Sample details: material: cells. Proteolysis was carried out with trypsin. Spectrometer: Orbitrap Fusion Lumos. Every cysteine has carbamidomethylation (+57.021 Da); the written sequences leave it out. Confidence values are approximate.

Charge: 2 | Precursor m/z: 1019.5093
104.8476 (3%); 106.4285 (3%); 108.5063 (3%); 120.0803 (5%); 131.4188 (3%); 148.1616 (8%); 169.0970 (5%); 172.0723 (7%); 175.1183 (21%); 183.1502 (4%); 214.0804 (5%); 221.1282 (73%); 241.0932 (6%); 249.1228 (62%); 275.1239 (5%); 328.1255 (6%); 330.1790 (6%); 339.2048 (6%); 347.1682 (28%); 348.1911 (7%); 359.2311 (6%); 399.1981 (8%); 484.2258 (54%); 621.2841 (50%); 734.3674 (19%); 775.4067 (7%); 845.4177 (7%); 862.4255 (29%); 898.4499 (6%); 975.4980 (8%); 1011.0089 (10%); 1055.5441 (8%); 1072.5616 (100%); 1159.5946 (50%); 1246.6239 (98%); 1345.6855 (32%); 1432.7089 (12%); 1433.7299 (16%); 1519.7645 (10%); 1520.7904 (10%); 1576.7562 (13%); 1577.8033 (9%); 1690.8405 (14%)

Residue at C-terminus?
Residue: arginine (R).

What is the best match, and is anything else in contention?
TFVNGSSVSSPIQLHHGDR
How sure: 99%

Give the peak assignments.
120.0803 immonium F
172.0723 int(NG)
175.1183 y1
221.1282 a2
249.1228 b2
275.1239 int(HH)
330.1790 b3-18
339.2048 int(PIQ)
347.1682 y3
348.1911 b3
484.2258 y4
621.2841 y5
734.3674 y6
862.4255 y7
1055.5441 y9-17
1072.5616 y9
1159.5946 y10
1246.6239 y11
1345.6855 y12
1519.7645 y14

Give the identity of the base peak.
Peak m/z 1072.5616 -> y9: the last 9 residues (PIQLHHGDR), charge 1+.

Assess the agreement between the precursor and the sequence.
Computed m/z 1019.5087, giving +0.6 ppm error.

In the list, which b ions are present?
b2 and b3.

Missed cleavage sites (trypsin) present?
Missed sites: 0.